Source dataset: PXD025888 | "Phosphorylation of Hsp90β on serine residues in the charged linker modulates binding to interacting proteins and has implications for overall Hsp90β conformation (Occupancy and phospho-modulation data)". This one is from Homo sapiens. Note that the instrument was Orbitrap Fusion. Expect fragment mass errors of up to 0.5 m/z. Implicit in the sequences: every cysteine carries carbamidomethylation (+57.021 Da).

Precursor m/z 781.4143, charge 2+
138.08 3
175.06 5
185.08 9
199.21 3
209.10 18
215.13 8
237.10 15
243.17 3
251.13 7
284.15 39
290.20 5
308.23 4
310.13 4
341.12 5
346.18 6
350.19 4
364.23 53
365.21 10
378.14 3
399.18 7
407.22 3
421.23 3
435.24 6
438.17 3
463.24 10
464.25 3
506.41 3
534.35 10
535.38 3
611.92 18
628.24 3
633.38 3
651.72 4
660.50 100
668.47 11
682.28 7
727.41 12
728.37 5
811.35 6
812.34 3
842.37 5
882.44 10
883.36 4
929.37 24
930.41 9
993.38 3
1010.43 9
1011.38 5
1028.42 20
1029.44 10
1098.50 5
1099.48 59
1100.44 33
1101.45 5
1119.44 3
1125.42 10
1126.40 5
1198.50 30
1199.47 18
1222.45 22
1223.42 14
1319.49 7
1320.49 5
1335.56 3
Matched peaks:
| m/z | ion |
|---|---|
| 185.08 | y1 |
| 284.15 | y2 |
| 399.18 | y3 |
| 628.24 | y5 |
| 727.41 | y6 |
| 842.37 | y7 |
| 929.37 | y8 |
| 1028.42 | y9 |
| 1099.48 | y10 |
| 1198.50 | y11 |
| 1335.56 | y12 |
| 668.47 | y12^2 |
| 364.23 | b3 |
| 463.24 | b4 |
| 534.35 | b5 |
| 633.38 | b6 |
| 1010.43 | y9-18 |
| 209.10 | b2-18 |
| 346.18 | b3-18 |
| 199.21 | a2 |
| 435.24 | a4 |
| 365.21 | b3 iso1 |
| 464.25 | b4 iso1 |
| 535.38 | b5 iso1 |
| 728.37 | y6 iso1 |
| 930.41 | y8 iso1 |
| 1029.44 | y9 iso1 |
| 1100.44 | y10 iso1 |
| 1199.47 | y11 iso1 |
Matches:
- LLHVAVSDVNDDVR(+10)	0.99
Modifications: a heavy SILAC label on R14 | Chemical formula: C60[13C]6H110N16[15N]4O23 | Precursor mass error: +0.3 ppm | Intensity explained: 58% | Backbone bonds with an ion: 11 of 13 | From protein: 26S proteasome non-ATPase regulatory subunit 1 (PSMD1, Q99460) | Species: Homo sapiens | Observed mass: 1560.814 Da | Residues the ladder does not order: N10-D11